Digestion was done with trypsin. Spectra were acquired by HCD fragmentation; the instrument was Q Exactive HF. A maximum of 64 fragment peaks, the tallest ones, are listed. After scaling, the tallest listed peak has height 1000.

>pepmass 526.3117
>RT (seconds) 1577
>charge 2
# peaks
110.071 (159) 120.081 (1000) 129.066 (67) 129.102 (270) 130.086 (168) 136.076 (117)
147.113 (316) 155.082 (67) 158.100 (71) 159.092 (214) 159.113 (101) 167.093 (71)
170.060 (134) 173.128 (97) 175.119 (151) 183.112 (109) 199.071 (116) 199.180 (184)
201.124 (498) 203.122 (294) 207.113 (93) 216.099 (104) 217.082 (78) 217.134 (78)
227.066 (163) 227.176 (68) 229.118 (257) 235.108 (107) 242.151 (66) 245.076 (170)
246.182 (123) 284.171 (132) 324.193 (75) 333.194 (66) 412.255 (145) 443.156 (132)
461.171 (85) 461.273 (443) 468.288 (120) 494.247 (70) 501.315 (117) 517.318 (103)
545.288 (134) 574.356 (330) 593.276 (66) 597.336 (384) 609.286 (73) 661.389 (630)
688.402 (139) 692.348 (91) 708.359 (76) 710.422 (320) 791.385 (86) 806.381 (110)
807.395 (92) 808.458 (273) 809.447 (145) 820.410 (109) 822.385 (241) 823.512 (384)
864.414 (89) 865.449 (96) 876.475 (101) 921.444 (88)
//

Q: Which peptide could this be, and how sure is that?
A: EVLIEALHK
Assignment confidence: 0.99
Could also be: none

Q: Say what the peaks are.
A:
ion	m/z
imm(H)	110.071
y1-H2O	129.102
y1-NH3	130.086
y1	147.113
a2	201.124
b2	229.118
y2	284.171
b3-H2O	324.193
y7^2	412.255
y4	468.288
y5	597.336
y6	710.422
y7	823.512